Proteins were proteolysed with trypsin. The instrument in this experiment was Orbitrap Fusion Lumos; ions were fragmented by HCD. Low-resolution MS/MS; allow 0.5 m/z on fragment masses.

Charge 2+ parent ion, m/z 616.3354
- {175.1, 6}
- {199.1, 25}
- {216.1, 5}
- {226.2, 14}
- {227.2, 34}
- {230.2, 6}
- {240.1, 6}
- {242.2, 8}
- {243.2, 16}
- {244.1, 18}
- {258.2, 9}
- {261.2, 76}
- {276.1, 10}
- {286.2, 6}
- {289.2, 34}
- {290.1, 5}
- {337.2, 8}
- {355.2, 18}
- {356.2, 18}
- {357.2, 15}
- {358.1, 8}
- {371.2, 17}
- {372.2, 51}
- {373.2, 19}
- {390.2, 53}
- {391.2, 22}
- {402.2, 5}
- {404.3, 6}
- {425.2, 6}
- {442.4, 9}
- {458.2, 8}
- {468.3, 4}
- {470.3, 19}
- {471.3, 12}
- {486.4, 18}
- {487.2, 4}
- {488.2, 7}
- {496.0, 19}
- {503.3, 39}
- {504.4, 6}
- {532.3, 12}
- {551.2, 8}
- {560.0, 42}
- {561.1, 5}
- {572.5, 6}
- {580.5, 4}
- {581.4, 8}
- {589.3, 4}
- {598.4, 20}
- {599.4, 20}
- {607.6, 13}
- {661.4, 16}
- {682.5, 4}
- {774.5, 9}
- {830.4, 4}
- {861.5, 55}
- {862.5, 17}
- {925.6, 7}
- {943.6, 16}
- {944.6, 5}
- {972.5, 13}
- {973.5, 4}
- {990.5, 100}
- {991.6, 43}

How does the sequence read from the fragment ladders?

The precursor's neutral mass is 1230.656 Da, given m/z 616.3354 and charge 2+.

y series, C-terminal end first, starting from the mass of water plus a proton (19.018):
y1 175.1: +156.1 = R
y2 289.2: +114.1 = N
y3 404.3: +115.1 = D
y4 532.3: +128.0 = K/Q
y5 661.4: +129.1 = E
y6 774.5: +113.1 = L/I
y7 861.5: +87.0 = S
y8 990.5: +129.0 = E
Last y ion to MH+: 241.2 = perhaps K/Q + L/I (order unknown)

For the b series, read from the N-terminus and start from a proton (1.007):
b2 242.2: +241.2 = perhaps K/Q + L/I (order unknown)
b3 371.2: +129.0 = E
b4 458.2: +87.0 = S
b? 943.6: +485.4 = a gap, not read here
From the last b ion to the whole peptide (MH+ - H2O): 270.1 = perhaps N + R (order unknown)

These singly charged ions give only part of the sequence: [gap 241.2]ESLE(K/Q)DNR. L stands for leucine or isoleucine, which have the same mass.

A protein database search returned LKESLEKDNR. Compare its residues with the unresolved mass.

241.2 = LK (calculated 241.179)
The whole peptide comes to 1230.657 Da, against 1230.656 measured.

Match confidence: 99%
Assigned peaks:
990.5,y8
861.5,y7
991.6,y8 iso1
560.0,y9^2
289.2,y2
496.0,y8^2
862.5,y7 iso1
371.2,b3
943.6,b8
661.4,y5
972.5,y8-18
607.6,parent-18^2
532.3,y4
774.5,y6
242.2,b2
458.2,b4
925.6,b8-18
404.3,y3
175.1,y1
944.6,b8 iso1
682.5,b6-18